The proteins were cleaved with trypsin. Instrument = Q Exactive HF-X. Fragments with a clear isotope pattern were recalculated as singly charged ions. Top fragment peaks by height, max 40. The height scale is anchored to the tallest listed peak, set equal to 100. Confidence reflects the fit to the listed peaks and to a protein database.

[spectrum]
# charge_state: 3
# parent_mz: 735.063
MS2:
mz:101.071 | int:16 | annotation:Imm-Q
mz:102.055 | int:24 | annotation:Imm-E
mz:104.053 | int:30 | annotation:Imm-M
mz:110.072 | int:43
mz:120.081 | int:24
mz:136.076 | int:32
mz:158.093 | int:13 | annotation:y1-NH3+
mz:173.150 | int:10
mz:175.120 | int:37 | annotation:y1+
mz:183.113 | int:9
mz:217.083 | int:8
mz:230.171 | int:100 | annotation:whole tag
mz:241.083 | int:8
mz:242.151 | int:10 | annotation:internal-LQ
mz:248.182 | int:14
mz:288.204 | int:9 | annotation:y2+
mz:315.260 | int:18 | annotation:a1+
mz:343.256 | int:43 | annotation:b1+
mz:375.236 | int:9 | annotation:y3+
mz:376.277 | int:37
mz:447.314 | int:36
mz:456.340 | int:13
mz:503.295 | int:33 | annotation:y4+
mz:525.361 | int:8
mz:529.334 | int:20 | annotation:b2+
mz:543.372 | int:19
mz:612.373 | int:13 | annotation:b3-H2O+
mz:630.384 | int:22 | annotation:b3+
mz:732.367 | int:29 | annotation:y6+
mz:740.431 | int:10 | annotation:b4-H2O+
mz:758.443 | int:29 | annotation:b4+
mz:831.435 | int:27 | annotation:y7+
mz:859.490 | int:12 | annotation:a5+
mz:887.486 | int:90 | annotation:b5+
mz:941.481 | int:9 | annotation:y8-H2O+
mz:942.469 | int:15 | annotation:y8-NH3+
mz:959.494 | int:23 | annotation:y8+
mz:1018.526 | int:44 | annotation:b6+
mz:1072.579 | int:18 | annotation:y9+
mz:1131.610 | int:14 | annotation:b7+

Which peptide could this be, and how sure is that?
[TMT6plex]-IWTQEMLLQVNDQSLR (prob. 99%)

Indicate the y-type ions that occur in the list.
y1, y2, y3, y4, y6, y7, y8 and y9.

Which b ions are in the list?
b1, b2, b3, b4, b5, b6 and b7.

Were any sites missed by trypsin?
No.